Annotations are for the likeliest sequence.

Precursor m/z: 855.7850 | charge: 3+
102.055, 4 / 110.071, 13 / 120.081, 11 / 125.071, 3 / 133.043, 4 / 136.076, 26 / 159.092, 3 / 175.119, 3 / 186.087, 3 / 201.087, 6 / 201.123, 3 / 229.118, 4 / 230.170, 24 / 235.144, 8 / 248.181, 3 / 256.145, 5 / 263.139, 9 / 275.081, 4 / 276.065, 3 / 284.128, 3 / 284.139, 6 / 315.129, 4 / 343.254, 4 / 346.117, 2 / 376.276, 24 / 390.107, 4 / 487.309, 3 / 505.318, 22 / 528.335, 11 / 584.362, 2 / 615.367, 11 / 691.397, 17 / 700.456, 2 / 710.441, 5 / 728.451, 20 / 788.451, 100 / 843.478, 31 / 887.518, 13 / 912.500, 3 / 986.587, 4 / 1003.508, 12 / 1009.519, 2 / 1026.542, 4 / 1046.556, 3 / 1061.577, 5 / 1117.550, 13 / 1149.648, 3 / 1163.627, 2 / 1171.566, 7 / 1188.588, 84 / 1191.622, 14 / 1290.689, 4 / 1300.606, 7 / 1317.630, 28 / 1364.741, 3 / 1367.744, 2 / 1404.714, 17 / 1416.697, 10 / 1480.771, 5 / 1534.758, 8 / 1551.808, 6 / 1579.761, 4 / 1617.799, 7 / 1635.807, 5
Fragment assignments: 788.451 y4 | 1188.588 b9 | 843.478 b6 | 1317.630 b10 | 136.076 imm. Y | 230.170 cleaved tag | 376.276 y1 | 505.318 y2 | 728.451 b5 | 691.397 y3 | 1117.550 b8 | 887.518 y5 | 1003.508 b7 | 615.367 b4 | 528.335 b3 | 1416.697 b11 | 263.139 internal VY | 235.144 internal VY-CO | 1300.606 b10-NH3 | 1171.566 b9-NH3 | 201.087 internal AE | 284.139 internal PW | 710.441 b5-H2O | 256.145 internal PW-CO | 102.055 imm. E | 343.254 b1 | 275.081 internal C(cam)N | 229.118 internal LD | 390.107 internal DC(cam)N | 986.587 y6 | 133.043 imm. C(cam) | 315.129 internal NAE | 1579.761 b12 | 1149.648 y7 | 276.065 internal DC(cam) | 201.123 internal SL | 159.092 imm. W | 186.087 internal GQ | 487.309 y2-H2O | 700.456 a5 | 346.117 internal C(cam)NA
Hits:
* (tmt)-LGQSLDC(cam)NAEVYVVPWEK(tmt) (prob. 0.99)
PTMs: a TMT 6/10/11-plex tag on the N-terminus, carbamidomethylation on C7 and a TMT 6/10/11-plex tag on K18 | Elemental formula: C110[13C]8H183N25[15N]2O34S | Calculated monoisotopic mass: 2564.3351 Da | Precursor mass error: -0.7 ppm | Intensity explained: 81% | Protein's organism: Homo sapiens

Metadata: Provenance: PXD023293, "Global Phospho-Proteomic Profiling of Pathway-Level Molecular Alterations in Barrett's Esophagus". The biological source of the sample is Homo sapiens. Experimental condition: material: esophageal biopsy; multiplexed: Barrett's esophagus, paired adjacent normal and non-Barrett's control biopsies. Protease used: trypsin. Note that the instrument was Q Exactive HF-X. Fragment peaks have been charge-reduced to 1+ wherever their charge could be determined.